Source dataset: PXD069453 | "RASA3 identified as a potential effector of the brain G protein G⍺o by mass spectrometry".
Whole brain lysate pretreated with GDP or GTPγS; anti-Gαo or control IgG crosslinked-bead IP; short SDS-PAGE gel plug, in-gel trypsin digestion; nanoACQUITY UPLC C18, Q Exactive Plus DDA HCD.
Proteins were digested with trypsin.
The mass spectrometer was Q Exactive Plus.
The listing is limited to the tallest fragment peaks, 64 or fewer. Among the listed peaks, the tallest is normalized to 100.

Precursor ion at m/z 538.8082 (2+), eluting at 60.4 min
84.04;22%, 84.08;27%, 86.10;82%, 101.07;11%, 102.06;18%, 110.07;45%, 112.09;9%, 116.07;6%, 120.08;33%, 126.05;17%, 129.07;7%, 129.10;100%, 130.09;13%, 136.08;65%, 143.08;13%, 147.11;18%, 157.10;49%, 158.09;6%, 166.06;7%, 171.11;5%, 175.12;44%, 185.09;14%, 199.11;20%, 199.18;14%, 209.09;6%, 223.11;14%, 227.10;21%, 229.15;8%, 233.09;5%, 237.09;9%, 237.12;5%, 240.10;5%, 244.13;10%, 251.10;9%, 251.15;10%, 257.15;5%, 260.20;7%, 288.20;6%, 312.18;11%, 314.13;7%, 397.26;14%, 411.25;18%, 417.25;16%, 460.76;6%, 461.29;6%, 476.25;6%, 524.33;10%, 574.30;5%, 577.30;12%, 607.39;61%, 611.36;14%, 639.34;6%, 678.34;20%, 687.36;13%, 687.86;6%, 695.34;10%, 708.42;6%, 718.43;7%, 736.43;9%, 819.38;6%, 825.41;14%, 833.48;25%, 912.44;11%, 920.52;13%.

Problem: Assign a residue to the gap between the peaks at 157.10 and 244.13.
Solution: Gap 87.03: serine (S), residue mass 87.03.

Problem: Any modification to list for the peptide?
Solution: Modifications to report: none.

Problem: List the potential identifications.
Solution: GVSPEPIHLK
How sure: confident

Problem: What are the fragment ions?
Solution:
84.04 → Imm-E-18
84.08 → Imm-K-17
86.10 → Imm-L/I
102.06 → Imm-E
110.07 → Imm-H
129.10 → a2
130.09 → y1-17
147.11 → y1
157.10 → b2
185.09 → internal SP
199.11 → internal PE-28
209.09 → internal PE-18
227.10 → internal PE
244.13 → b3
251.15 → internal IH
260.20 → y2
314.13 → internal SPE
397.26 → y3
417.25 → y7(2+)
460.76 → y8(2+)
461.29 → internal PIHL
574.30 → internal PEPIH
607.39 → y5
736.43 → y6
833.48 → y7
920.52 → y8

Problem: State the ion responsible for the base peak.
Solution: The ion a2 gives the peak at m/z 129.10; it corresponds to the first 2 residues (GV), charge 1+, minus CO.

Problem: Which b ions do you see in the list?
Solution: b2 and b3.